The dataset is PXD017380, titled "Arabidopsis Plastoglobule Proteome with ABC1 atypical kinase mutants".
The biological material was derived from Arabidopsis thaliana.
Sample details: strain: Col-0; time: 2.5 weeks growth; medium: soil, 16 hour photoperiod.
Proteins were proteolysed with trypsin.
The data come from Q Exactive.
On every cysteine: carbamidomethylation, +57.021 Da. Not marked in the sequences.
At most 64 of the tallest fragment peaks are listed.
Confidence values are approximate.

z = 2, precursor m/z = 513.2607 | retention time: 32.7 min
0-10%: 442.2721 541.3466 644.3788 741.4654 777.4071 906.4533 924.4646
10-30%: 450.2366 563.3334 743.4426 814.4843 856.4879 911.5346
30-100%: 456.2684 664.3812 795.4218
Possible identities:
1) TEMTLFQR	almost certain, 99%
PTMs: none
Elemental formula: C44H72N12O14S
Calculated mass: 1024.5012 Da
Precursor error: +5.5 ppm
Share of listed intensity explained: 58%
Backbone bonds with an ion: 4 of 7
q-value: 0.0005
Neutral mass: 1024.507 Da
Order not shown by the fragments: L5-R8
Fragment matches: 563.3334: y4 | 664.3812: y5 | 777.4071: y6-H2O | 795.4218: y6 | 906.4533: y7-H2O | 924.4646: y7